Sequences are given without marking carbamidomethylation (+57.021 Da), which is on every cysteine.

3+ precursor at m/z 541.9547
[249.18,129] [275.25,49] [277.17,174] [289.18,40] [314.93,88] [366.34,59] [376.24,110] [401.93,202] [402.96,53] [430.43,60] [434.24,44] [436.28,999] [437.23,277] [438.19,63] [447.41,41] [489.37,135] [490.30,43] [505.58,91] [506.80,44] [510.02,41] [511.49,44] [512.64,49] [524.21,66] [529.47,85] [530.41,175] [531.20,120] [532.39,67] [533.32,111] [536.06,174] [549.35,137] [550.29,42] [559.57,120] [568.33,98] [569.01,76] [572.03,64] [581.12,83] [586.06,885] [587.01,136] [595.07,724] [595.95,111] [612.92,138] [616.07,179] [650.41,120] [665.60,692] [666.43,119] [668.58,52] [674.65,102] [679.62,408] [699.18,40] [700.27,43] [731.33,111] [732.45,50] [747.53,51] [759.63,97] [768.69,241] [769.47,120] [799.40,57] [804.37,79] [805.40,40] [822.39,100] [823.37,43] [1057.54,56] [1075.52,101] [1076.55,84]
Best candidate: IYVINQAGDTIFNR, near certain
Modified residues: none | Formula: C73H114N20O22 | Backbone bonds with an ion: 11 of 13 | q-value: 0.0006 | From protein: Beta-1,4-galactosyltransferase 1 (B4GALT1, P15291) | Stretches of unproven order: I1-Y2, N13-R14
What each peak is: 249.18 is a2 | 275.25 is y4++ | 277.17 is b2 | 289.18 is y2 | 376.24 is b3 | 401.93 is b7++ | 430.43 is b8++ | 436.28 is y3 | 437.23 is y3 isotope | 447.41 is y8++ | 489.37 is b4 | 490.30 is b4 isotope | 511.49 is y9++ | 529.47 is b10-H2O++ | 536.06 is p-H2O+++ | 549.35 is y4 | 550.29 is y4 isotope | 568.33 is y10++ | 586.06 is b11-H2O++ | 595.07 is b11++ | 616.07 is y11-H2O++ | 650.41 is y5 | 665.60 is y12-H2O++ | 668.58 is b12++ | 674.65 is y12++ | 731.33 is b6 | 732.45 is b6 isotope | 822.39 is y7 | 823.37 is y7 isotope | 1057.54 is b10-H2O | 1075.52 is b10 | 1076.55 is b10 isotope

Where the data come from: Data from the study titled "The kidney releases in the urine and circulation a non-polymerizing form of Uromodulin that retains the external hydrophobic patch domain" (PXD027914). organism=Homo sapiens. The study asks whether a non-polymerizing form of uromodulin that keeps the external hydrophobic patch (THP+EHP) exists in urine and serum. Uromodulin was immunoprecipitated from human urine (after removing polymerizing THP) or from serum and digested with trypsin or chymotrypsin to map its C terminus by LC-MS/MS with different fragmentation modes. Sample conditions: method: Orbitrap Fusion Lumos, trypsin digest, CID. Digest: trypsin. Fragmentation was done with CID. Low-resolution MS/MS; allow 0.5 m/z on fragment masses.